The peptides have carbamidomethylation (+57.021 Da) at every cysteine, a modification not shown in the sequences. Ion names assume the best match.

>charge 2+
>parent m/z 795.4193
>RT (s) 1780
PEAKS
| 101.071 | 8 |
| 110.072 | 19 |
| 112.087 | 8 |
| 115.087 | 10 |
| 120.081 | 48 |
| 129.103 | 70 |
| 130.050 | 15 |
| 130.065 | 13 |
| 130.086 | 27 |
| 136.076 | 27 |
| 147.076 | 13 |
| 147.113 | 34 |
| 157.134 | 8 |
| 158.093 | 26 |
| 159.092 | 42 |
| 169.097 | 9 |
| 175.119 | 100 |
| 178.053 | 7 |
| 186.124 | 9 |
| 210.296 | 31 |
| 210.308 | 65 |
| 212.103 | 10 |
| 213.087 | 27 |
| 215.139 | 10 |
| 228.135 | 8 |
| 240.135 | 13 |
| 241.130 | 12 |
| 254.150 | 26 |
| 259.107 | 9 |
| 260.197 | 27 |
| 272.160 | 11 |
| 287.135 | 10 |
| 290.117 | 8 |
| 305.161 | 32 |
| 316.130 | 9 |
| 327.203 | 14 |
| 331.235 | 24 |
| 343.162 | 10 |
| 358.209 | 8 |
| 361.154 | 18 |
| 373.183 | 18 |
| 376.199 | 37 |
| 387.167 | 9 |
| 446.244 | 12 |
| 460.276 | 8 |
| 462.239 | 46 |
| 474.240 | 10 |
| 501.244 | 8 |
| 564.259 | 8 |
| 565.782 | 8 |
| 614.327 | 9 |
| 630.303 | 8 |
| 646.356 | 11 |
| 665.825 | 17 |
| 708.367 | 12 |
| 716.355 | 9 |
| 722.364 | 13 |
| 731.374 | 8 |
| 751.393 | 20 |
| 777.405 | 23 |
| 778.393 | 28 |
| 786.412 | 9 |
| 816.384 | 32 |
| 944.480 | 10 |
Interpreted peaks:
* 101.071 = immonium Q
* 112.087 = immonium R-NH3
* 129.103 = y1-H2O
* 130.086 = y1-NH3
* 147.113 = y1
* 159.092 = immonium W
* 241.130 = b2-NH3
* 260.197 = y2
* 331.235 = y3
* 373.183 = b3
* 387.167 = int WEA
* 460.276 = y4
* 501.244 = b4
* 565.782 = b9^2+
* 614.327 = b5
* 630.303 = b10^2+
* 646.356 = y5
* 665.825 = b11^2+
* 722.364 = b12^2+
* 786.412 = precursor-H2O^2+
* 816.384 = b7
* 944.480 = b8
Peptide: TRDQLSDKWEALK
Conf.: 0.99
Calculated mass: 1588.8209 Da
Precursor error: +2.0 ppm
Matched intensity: 33%
Bond coverage: 9 of 12
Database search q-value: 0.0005
Order not fixed by the main ion series: T1-D3, S6-D7

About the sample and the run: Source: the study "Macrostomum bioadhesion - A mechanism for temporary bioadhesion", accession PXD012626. Origin (species): Macrostomum lignano. Enzymatic digestion was performed using trypsin. Setup: Q Exactive, HCD.